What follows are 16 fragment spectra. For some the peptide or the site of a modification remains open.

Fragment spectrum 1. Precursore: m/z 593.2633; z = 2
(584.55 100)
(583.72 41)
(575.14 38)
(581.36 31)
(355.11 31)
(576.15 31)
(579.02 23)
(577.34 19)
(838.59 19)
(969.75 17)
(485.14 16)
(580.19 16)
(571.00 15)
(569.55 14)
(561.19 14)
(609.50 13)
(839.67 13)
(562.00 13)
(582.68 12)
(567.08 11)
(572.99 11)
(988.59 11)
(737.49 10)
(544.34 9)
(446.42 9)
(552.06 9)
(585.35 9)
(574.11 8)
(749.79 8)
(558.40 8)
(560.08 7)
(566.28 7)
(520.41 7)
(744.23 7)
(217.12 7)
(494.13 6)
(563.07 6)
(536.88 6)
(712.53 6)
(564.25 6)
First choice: SEMTQYEAAR
Conf.: confident, 99%
Molecular formula: C48H76N14O19S | Backbone bonds with an ion: 5 of 9
Interpreted peaks: 446.42 (y4), 609.50 (y5), 737.49 (y6), 838.59 (y7), 969.75 (y8), 217.12 (b2), 712.53 (a6), 584.55 (prec-H2O²⁺)

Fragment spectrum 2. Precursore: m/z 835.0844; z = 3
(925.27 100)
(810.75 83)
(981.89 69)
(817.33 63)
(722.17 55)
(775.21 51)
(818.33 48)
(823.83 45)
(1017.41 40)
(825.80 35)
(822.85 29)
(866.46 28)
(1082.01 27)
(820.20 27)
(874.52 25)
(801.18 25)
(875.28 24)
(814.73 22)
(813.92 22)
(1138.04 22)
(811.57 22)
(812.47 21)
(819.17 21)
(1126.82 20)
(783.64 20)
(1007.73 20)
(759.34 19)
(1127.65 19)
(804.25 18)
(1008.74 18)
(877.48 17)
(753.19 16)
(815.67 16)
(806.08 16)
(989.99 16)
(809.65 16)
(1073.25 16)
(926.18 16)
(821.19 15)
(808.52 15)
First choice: EVLEALTQASPEAAANISEEM(ox)KR
Conf.: fairly confident, 90%
Molecular formula: C104H175N29O40S | Backbone bonds with an ion: 7 of 22
Interpreted peaks: 775.21 (y14²⁺), 810.75 (y15²⁺), 874.52 (y16²⁺), 925.27 (y17²⁺), 981.89 (y18²⁺), 1017.41 (y19²⁺), 1138.04 (y21²⁺), 866.46 (b8-H2O)

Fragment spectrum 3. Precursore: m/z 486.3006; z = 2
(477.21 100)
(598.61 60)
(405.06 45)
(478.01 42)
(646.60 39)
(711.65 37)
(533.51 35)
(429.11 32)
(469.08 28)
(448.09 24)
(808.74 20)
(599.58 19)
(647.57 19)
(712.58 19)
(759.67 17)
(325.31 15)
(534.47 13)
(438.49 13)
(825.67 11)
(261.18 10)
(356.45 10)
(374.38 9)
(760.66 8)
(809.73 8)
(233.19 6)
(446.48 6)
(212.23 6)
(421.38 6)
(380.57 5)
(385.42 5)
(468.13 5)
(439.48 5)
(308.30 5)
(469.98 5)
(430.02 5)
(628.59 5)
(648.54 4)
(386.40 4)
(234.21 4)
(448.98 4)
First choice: YPLPQILK
Conf.: confident, 99%
Molecular formula: C48H78N10O11 | Backbone bonds with an ion: 5 of 7
Interpreted peaks: 598.61 (y5), 711.65 (y6), 808.74 (y7), 405.06 (y7²⁺), 261.18 (b2), 374.38 (b3), 712.58 (b6), 825.67 (b7), 233.19 (a2), 477.21 (prec-H2O²⁺), 599.58 (y5 isotope), 809.73 (y7 isotope)

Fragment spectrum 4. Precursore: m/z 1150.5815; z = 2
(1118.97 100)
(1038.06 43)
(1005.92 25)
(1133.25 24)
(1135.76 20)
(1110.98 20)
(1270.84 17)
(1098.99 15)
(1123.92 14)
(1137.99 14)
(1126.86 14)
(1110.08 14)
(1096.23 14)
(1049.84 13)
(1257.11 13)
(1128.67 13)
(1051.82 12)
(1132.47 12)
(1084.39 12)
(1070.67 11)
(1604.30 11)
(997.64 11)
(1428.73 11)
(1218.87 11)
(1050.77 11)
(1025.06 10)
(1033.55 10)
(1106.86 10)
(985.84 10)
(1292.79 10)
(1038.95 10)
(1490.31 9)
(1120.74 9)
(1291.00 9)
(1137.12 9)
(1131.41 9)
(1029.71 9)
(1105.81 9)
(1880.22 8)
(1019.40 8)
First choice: (ac)-ALPLLM(ox)NNNEFNHALEVFR
Conf.: tentative, 60%
Other contenders: VLEEQGAALVAMRVEDEERR (doubtful, 5%)
More than one peptide fits the precursor and some of the fragments.
Interpreted peaks (top candidate): 1132.47 (y9)

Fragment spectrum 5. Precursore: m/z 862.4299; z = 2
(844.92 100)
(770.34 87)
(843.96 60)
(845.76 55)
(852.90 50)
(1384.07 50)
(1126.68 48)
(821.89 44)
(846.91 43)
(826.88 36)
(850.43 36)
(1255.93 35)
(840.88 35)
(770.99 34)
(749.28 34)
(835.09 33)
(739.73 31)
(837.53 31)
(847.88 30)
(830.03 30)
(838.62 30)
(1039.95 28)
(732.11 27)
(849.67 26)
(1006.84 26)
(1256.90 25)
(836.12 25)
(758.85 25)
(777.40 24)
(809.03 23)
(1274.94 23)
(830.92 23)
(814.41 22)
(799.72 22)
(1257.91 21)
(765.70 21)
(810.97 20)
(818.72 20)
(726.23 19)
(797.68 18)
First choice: NLLQESNQTFVTSDK
Conf.: confident, 99%
Molecular formula: C73H118N20O28 | Backbone bonds with an ion: 8 of 14
Interpreted peaks: 797.68 (y7), 1039.95 (y9), 1126.68 (y10), 1255.93 (y11), 1384.07 (y12), 749.28 (y13²⁺), 799.72 (b7), 1274.94 (b11)

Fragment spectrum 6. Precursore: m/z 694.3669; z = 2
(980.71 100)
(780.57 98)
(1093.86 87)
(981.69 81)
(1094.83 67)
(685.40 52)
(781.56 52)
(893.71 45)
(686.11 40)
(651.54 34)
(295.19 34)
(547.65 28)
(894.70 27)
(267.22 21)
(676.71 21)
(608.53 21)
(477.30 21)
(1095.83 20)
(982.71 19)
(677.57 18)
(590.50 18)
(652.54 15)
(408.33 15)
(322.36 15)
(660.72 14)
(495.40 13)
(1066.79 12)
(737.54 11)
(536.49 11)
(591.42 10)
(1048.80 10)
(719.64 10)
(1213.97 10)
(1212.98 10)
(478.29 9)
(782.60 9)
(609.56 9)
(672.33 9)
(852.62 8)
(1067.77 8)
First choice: FFLSLEDTIFR
Conf.: confident, 99%
Molecular formula: C67H98N14O18 | Backbone bonds with an ion: 7 of 10
Interpreted peaks: 322.36 (y2), 536.49 (y4), 651.54 (y5), 780.57 (y6), 893.71 (y7), 980.71 (y8), 1093.86 (y9), 547.65 (y9²⁺), 295.19 (b2), 408.33 (b3), 495.40 (b4), 608.53 (b5), 737.54 (b6), 852.62 (b7), 1066.79 (b9), 590.50 (b5-H2O), 719.64 (b6-H2O), 267.22 (a2), 685.40 (prec-H2O²⁺), 609.56 (b5 isotope), 652.54 (y5 isotope), 781.56 (y6 isotope), 894.70 (y7 isotope), 1067.77 (b9 isotope), 1094.83 (y9 isotope)

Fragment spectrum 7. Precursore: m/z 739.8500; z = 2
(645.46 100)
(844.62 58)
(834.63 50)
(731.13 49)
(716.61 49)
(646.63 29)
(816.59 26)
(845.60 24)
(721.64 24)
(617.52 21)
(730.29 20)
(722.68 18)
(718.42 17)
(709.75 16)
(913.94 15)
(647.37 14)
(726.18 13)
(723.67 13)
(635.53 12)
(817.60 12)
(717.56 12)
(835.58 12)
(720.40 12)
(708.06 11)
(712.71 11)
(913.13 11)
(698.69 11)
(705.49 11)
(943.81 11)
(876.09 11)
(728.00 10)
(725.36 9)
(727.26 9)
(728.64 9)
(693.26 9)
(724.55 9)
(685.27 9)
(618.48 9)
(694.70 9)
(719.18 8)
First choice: GETM(ox)TVQAPGSQTR
Conf.: fairly confident, 90%
Molecular formula: C58H99N19O24S | Backbone bonds with an ion: 4 of 13 | Species: Selaginella moellendorffii
Interpreted peaks: 645.46 (y6), 716.61 (y7), 844.62 (y8), 943.81 (y9), 635.53 (b6), 834.63 (b8), 617.52 (b6-H2O), 816.59 (b8-H2O), 731.13 (prec-H2O²⁺), 618.48 (b6-H2O isotope), 646.63 (y6 isotope), 717.56 (y7 isotope), 817.60 (b8-H2O isotope), 835.58 (b8 isotope), 845.60 (y8 isotope)

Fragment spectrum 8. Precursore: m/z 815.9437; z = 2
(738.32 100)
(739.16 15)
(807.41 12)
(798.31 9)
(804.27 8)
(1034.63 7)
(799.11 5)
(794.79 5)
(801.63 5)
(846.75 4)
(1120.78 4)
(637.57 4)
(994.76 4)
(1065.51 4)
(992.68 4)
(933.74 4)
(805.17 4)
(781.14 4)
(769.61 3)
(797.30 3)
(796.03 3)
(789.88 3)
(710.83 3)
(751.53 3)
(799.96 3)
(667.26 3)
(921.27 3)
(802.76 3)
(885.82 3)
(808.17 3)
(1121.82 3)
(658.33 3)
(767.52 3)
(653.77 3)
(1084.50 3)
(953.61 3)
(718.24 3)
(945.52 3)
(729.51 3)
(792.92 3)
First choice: GVPSGIQELLNSAFAK
Conf.: fairly confident, 90%
Molecular formula: C73H119N19O23 | Backbone bonds with an ion: 4 of 15 | Species: Selaginella moellendorffii
Interpreted peaks: 637.57 (y6), 992.68 (y9), 1120.78 (y10), 738.32 (y14²⁺), 994.76 (b10), 751.53 (b8-NH3), 807.41 (prec-H2O²⁺), 1121.82 (y10 isotope)

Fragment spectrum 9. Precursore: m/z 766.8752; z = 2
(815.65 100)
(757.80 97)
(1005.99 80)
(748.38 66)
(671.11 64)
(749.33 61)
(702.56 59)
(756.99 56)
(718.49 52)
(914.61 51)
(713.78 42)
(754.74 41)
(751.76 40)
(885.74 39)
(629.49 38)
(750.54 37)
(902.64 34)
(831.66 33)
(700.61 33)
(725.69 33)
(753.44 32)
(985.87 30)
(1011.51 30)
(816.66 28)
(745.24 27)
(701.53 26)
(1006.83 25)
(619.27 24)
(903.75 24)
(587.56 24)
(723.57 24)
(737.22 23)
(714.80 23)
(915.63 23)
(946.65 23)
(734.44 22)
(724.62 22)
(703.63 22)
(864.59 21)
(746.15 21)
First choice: MDWDAVIDAEVLR
Conf.: confident, 99%
Molecular formula: C67H105N17O22S | Backbone bonds with an ion: 5 of 12
Interpreted peaks: 587.56 (y5), 702.56 (y6), 815.65 (y7), 914.61 (y8), 985.87 (y9), 619.27 (b5), 718.49 (b6), 831.66 (b7), 946.65 (b8), 757.80 (prec-H2O²⁺), 703.63 (y6 isotope), 816.66 (y7 isotope), 915.63 (y8 isotope)

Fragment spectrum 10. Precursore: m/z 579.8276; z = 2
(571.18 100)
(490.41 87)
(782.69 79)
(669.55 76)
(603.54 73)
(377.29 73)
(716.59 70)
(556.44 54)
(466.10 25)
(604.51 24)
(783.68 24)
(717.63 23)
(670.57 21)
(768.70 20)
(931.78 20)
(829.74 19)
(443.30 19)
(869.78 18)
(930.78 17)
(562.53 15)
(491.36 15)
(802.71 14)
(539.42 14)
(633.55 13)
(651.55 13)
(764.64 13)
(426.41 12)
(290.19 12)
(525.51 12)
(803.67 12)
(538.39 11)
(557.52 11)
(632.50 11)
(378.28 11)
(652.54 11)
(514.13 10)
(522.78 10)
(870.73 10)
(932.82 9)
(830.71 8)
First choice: GGSQLLILSDR
Conf.: confident, 99%
Molecular formula: C49H87N15O17 | Backbone bonds with an ion: 6 of 10
Interpreted peaks: 290.19 (y2), 377.29 (y3), 490.41 (y4), 603.54 (y5), 716.59 (y6), 829.74 (y7), 443.30 (b5), 556.44 (b6), 669.55 (b7), 782.69 (b8), 869.78 (b9), 426.41 (b5-NH3), 538.39 (b6-H2O), 539.42 (b6-NH3), 651.55 (b7-H2O), 764.64 (b8-H2O), 571.18 (prec-H2O²⁺), 378.28 (y3 isotope), 491.36 (y4 isotope), 557.52 (b6 isotope), 604.51 (y5 isotope), 670.57 (b7 isotope), 717.63 (y6 isotope), 783.68 (b8 isotope), 830.71 (y7 isotope), 870.73 (b9 isotope)

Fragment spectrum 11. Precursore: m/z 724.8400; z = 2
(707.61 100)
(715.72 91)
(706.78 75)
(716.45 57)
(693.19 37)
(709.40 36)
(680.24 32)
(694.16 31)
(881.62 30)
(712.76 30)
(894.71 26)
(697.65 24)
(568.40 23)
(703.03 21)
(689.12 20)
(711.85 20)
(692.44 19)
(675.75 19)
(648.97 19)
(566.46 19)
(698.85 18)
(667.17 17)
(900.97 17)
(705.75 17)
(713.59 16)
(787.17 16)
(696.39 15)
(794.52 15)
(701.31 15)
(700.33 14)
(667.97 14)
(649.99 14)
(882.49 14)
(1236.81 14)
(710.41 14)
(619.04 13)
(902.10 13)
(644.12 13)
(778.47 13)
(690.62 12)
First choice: (pyro)-QLQNTSNNQGAYK
Conf.: fairly confident, 90%
Molecular formula: C60H93N19O23 | Backbone bonds with an ion: 4 of 12
Interpreted peaks: 566.46 (y5), 680.24 (y6), 794.52 (y7), 881.62 (y8), 568.40 (b5), 715.72 (prec-H2O²⁺), 882.49 (y8 isotope)

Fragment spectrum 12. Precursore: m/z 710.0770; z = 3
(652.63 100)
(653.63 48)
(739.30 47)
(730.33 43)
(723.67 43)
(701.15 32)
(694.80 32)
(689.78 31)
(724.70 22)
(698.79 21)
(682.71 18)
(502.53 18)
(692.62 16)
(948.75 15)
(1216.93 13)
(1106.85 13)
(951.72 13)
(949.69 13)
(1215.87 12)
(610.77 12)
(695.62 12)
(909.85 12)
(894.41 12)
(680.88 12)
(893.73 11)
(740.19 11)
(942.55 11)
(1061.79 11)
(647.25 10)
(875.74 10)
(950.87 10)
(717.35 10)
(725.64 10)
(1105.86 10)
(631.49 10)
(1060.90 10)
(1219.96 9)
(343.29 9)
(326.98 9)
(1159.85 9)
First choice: LNELLLHGIDTWAPVLPVK
Conf.: fairly confident, 90%
Molecular formula: C101H162N24O26 | Backbone bonds with an ion: 6 of 18
Interpreted peaks: 343.29 (y3), 652.63 (y6), 326.98 (y6²⁺), 723.67 (y7), 909.85 (y8), 717.35 (y13²⁺), 502.53 (b9²⁺), 1219.96 (b11), 610.77 (b11²⁺), 739.30 (b13²⁺), 893.73 (b16²⁺), 694.80 (b12-H2O²⁺), 730.33 (b13-H2O²⁺), 653.63 (y6 isotope), 724.70 (y7 isotope)

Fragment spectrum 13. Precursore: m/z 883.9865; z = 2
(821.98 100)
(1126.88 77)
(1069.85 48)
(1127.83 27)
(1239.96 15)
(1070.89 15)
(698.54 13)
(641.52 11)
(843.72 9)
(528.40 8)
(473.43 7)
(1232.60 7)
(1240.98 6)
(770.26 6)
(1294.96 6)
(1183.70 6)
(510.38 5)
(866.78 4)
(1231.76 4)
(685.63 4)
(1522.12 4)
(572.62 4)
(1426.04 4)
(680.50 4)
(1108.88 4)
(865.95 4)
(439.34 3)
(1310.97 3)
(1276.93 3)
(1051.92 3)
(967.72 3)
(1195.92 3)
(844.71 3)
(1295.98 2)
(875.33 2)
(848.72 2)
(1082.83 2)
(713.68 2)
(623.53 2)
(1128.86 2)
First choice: EVIDALGPEGTLVNIAR
Conf.: confident, 99%
Molecular formula: C77H131N21O26 | Backbone bonds with an ion: 10 of 16
Interpreted peaks: 473.43 (y4), 572.62 (y5), 685.63 (y6), 843.72 (y8), 1069.85 (y10), 1126.88 (y11), 1239.96 (y12), 1310.97 (y13), 1426.04 (y14), 713.68 (y14²⁺), 770.26 (y15²⁺), 528.40 (b5), 641.52 (b6), 698.54 (b7), 1082.83 (b11), 1195.92 (b12), 1294.96 (b13), 1051.92 (y10-H2O), 1108.88 (y11-H2O), 439.34 (b4-H2O), 510.38 (b5-H2O), 623.53 (b6-H2O), 680.50 (b7-H2O), 1276.93 (b13-H2O), 875.33 (prec-H2O²⁺), 844.71 (y8 isotope), 1070.89 (y10 isotope), 1127.83 (y11 isotope), 1240.98 (y12 isotope), 1295.98 (b13 isotope)

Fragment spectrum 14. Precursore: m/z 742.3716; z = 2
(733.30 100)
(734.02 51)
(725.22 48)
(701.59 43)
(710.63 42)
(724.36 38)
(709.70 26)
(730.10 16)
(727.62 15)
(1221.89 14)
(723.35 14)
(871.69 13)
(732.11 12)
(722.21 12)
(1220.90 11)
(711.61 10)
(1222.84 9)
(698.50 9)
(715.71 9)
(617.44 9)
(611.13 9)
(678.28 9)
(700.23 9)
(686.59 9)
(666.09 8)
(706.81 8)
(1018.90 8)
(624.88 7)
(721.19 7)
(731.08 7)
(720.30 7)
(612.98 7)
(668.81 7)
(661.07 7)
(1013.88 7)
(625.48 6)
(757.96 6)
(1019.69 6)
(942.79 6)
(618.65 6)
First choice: EM(ox)GHAANAGLQGALK
Conf.: fairly confident, 90%
Molecular formula: C61H102N20O21S | Backbone bonds with an ion: 6 of 14
Interpreted peaks: 686.59 (y7), 871.69 (y9), 942.79 (y10), 1013.88 (y11), 678.28 (y14²⁺), 727.62 (b7), 733.30 (prec-H2O²⁺)

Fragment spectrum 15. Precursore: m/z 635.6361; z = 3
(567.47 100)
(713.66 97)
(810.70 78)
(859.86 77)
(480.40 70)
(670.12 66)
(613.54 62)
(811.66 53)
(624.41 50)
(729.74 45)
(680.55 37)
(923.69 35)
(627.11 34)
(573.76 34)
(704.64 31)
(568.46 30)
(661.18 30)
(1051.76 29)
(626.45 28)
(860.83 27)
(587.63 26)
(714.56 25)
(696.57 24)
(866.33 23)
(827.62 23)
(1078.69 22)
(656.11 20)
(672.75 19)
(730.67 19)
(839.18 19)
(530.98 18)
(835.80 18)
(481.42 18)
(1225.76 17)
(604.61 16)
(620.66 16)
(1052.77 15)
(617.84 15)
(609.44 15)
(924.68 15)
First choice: SSDDKISESEFISGFTR
Conf.: fairly confident, 90%
Molecular formula: C81H125N21O32 | Backbone bonds with an ion: 4 of 16
Interpreted peaks: 480.40 (y4), 567.47 (y5), 680.55 (y6), 827.62 (y7), 1078.69 (b10), 1225.76 (b11), 613.54 (b11²⁺), 670.12 (b12²⁺), 713.66 (b13²⁺), 530.98 (b10-H2O²⁺), 604.61 (b11-H2O²⁺), 661.18 (b12-H2O²⁺), 704.64 (b13-H2O²⁺), 866.33 (y15²⁺ or b16²⁺), 481.42 (y4 isotope), 568.46 (y5 isotope)

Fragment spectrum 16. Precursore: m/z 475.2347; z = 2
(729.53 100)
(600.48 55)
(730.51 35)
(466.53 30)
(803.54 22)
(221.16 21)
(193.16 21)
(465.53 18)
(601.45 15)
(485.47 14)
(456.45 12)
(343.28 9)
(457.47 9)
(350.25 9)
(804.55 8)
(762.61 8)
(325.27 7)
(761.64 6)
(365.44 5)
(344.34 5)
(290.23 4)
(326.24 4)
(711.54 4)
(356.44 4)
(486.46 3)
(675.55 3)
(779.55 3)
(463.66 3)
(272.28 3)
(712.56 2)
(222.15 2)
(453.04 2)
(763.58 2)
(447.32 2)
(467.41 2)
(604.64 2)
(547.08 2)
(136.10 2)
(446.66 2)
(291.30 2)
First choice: GYEDPLQK
Conf.: confident, 99%
Molecular formula: C42H64N10O15 | Backbone bonds with an ion: 5 of 7
Interpreted peaks: 485.47 (y4), 600.48 (y5), 729.53 (y6), 365.44 (y6²⁺), 221.16 (b2), 350.25 (b3), 675.55 (b6), 803.54 (b7), 711.54 (y6-H2O), 447.32 (b4-H2O), 193.16 (a2), 466.53 (prec-H2O²⁺), 486.46 (y4 isotope), 601.45 (y5 isotope), 730.51 (y6 isotope), 804.55 (b7 isotope)

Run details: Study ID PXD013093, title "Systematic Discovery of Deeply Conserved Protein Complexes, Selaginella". In terms of species, the sample is from Selaginella moellendorffii. Proteolysis was carried out with trypsin. Measured on Orbitrap Fusion Lumos. Fragment tolerance: 0.5 m/z.